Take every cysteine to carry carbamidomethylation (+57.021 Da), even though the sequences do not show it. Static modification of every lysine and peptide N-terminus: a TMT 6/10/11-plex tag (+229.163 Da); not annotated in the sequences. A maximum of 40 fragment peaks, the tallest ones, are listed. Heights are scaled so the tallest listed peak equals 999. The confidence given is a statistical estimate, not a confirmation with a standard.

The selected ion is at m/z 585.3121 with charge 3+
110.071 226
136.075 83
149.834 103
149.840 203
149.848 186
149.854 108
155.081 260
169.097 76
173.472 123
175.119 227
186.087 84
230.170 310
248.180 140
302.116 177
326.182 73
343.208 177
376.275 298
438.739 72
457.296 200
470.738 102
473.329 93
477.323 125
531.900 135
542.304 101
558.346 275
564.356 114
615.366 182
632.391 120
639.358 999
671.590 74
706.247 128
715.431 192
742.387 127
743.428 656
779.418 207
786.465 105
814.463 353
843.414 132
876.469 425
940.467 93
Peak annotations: {"y1": 175.12, "y3": 343.21, "y5": 542.30, "y6": 639.36, "y8": 843.41, "y9": 940.47, "y9++": 470.74, "b2": 457.30, "b3": 558.35, "b4": 615.37, "b5": 743.43, "b6": 814.46, "y3-NH3": 326.18, "y8-CH4SO": 779.42, "y9-CH4SO": 876.47, "y9-CH4SO++": 438.74, "a5": 715.43, "a6": 786.47, "int(PG)": 155.08, "int(AP)": 169.10, "int(GQ)": 186.09, "int(PGM(+15.99))": 302.12, "whole tag": 230.17}
Candidate peptides: {"NLTGQAPGM(+15.99)PAQPAR": "99%"}
PTMs: oxidation on M9; Elemental formula: C71[13C]4H125N22[15N]O23S; Calculated monoisotopic mass: 1752.9144 Da; Protein match: Uncharacterized protein (CTHT_0039320, G0S3Y5); Position in protein: 822-836; Order not shown by the fragments: N1-L2, G8-M9, A11-Q12, P13-A14

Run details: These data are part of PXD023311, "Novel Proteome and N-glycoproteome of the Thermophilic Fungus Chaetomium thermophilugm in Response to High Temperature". This sample is of Thermochaetoides thermophila origin. Recorded for this sample: strain: CGMCC 3.17990; material: mycelium; medium: CCM medium; time: 3 days growth; temperature: 30, 50 and 55 °C mixed in one TMT set; fraction: 4. Protease for the digest: trypsin. Mass spectrometer Q Exactive Plus, fragmentation HCD.